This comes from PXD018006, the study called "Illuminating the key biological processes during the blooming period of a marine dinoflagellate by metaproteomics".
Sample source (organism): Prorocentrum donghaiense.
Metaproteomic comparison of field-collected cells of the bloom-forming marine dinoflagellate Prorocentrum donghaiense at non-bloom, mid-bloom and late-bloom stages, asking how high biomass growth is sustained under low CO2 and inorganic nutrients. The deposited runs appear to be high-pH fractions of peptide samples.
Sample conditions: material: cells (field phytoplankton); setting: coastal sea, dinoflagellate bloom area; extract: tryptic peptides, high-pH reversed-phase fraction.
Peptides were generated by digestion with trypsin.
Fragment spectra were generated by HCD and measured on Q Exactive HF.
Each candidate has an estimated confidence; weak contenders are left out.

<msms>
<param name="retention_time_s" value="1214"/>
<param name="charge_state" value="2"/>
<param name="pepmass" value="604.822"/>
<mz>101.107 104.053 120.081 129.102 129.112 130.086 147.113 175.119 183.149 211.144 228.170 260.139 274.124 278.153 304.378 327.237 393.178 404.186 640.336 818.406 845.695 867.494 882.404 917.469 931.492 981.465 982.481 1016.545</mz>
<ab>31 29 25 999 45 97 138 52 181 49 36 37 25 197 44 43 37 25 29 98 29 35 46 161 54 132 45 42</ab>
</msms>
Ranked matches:
1. KVVTM[Oxidation]LQDMK | 99%
Molecular formula: C51H93N13O16S2 | Backbone bonds with an ion: 5 of 9 | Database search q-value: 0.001 | Source protein: Uncharacterized protein (PCOR1329_LOCUS78431, A0ABN9XSH0) | Precursor neutral mass: 1207.629 Da | Residues the ladder does not order: K1-V2, T4-Q7
Annotated peaks: a1 (101.107), imm(M) (104.053), y1-H2O (129.102), y1-NH3 (130.086), y1 (147.113), b2-NH3 (211.144), b2 (228.170), y2 (278.153), b3 (327.237), y3 (393.178), y7-CH4SO (818.406), b8-CH4SO (867.494), y7 (882.404), y8-CH4SO (917.469), b8 (931.492), y8 (981.465), y9-CH4SO (1016.545)